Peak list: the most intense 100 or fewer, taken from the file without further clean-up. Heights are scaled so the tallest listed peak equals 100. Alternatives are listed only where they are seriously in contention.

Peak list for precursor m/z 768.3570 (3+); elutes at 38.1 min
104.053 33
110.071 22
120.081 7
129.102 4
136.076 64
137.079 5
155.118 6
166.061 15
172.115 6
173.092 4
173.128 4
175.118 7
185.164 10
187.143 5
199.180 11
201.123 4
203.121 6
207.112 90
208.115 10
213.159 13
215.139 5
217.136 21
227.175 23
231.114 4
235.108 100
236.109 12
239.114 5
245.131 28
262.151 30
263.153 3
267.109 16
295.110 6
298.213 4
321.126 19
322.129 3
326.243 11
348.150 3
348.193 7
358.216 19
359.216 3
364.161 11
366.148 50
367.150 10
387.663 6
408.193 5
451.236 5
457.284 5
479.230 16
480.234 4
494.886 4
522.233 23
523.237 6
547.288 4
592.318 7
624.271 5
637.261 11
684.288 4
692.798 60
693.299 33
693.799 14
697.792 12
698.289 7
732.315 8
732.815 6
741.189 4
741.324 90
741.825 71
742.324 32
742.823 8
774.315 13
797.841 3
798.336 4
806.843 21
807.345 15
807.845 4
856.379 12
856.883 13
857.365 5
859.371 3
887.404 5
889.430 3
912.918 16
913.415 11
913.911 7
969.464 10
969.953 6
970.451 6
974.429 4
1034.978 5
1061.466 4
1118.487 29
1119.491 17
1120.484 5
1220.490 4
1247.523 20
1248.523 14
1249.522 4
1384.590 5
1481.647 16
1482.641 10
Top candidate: AYMLLVMPHEGSSLHDMESR
Estimated confidence: almost certain
Formula: C98H155N27O31S3; Calculated mass: 2302.0544 Da; Intensity explained: 90%; Backbone bonds with an ion: 17 of 19
Ions assigned:
- immonium M, 104.053
- immonium H, 110.071
- immonium Y, 136.076
- immonium Y isotope, 137.079
- int(SL-CO), 173.128
- y1, 175.118
- int(LV-CO), 185.164
- int(LL-CO), 199.180
- int(SL), 201.123
- int(VM-CO), 203.121
- a2, 207.112
- a2 isotope, 208.115
- int(LV), 213.159
- int(ML-CO), 217.136
- int(LL), 227.175
- int(VM), 231.114
- b2, 235.108
- b2 isotope, 236.109
- int(HE-CO), 239.114
- int(ML), 245.131
- y2, 262.151
- y2 isotope, 263.153
- int(HE), 267.109
- int(YM), 295.110
- int(LLV), 326.243
- int(MLL), 358.216
- int(MLL) isotope, 359.216
- int(PHE), 364.161
- b3, 366.148
- b3 isotope, 367.150
- y6++, 387.663
- int(YML), 408.193
- a4, 451.236
- int(MLLV), 457.284
- b4, 479.230
- b4 isotope, 480.234
- y4, 522.233
- y4 isotope, 523.237
- b5, 592.318
- y11++, 624.271
- y5, 637.261
- y12-NH3++, 684.288
- y12++, 692.798
- y12++ isotope, 693.299
- y12++ 2nd isotope, 693.799
- y13-H2O++, 732.315
- y13-H2O++ isotope, 732.815
- y13++, 741.324
- y13++ isotope, 741.825
- y13++ 2nd isotope, 742.324
- y13++ 3rd isotope, 742.823
- y6, 774.315
- y14-H2O++, 797.841
- y14-H2O++ isotope, 798.336
- y14++, 806.843
- y14++ isotope, 807.345
- y14++ 2nd isotope, 807.845
- y15++, 856.379
- y15++ isotope, 856.883
- y7, 887.404
- y16++, 912.918
- y16++ isotope, 913.415
- y16++ 2nd isotope, 913.911
- y17++, 969.464
- y8, 974.429
- y18++, 1034.978
- y9, 1061.466
- y10, 1118.487
- y10 isotope, 1119.491
- y11, 1247.523
- y11 isotope, 1248.523
- y11 2nd isotope, 1249.522
- y12, 1384.590
- y13, 1481.647
- y13 isotope, 1482.641

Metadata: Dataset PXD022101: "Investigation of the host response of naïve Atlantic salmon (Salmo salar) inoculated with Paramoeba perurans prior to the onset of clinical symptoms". Organism of origin: Salmo salar. The digestion used trypsin. Recorded with HCD fragmentation (instrument: Q Exactive).